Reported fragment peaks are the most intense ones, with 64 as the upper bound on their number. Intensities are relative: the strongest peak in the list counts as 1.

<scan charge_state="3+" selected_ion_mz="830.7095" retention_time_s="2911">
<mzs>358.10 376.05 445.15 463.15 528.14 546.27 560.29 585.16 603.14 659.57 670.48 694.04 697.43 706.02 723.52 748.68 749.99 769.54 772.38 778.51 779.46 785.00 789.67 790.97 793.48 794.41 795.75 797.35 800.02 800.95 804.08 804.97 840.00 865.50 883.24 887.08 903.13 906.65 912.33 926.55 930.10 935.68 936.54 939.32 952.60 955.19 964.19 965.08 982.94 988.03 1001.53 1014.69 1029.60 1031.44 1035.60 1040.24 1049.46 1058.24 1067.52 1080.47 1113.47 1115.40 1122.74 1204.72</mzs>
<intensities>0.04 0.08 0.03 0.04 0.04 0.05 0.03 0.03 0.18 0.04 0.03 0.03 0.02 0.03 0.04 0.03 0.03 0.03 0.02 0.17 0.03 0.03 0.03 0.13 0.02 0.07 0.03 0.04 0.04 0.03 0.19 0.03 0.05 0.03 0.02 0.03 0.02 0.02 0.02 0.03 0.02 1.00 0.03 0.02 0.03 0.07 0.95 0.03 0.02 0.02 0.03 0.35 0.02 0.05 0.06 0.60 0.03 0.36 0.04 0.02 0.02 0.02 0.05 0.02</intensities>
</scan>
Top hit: (+27.99)-M(+15.99)AESTGPEPTQLHDSASFAQVSR
Reliability: probable
Mods: formylation on the N-terminus and oxidation on M1
Theoretical neutral mass: 2489.1129 Da
Matched intensity: 63%
Backbone bonds with an ion: 14 of 22
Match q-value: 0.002
Peaks accounted for:
  358.10 b3-H2O+
  376.05 b3+
  445.15 b4-H2O+
  463.15 b4+
  546.27 b5-H2O+
  560.29 y5+
  603.14 b6-H2O+ or y11++
  659.57 y12++
  723.52 y13++
  794.41 y7+
  804.08 b15-H2O++
  865.50 y8+
  887.08 y16++
  935.68 y17++
  952.60 y9+
  964.19 y18++
  1001.53 b19++
  1014.69 y19++
  1058.24 y20++
  1067.52 y10+
  1122.74 y21++

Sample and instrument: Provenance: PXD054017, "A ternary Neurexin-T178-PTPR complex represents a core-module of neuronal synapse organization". The study's record names Mus musculus and Rattus norvegicus. The sample: material: brain membrane fraction; treatment: affinity purification with anti-NRX1A; method: Orbitrap Elite, CID top10. The peptides result from digestion with trypsin. Fragmentation was carried out by CID. Low-resolution MS/MS; allow 0.5 m/z on fragment masses.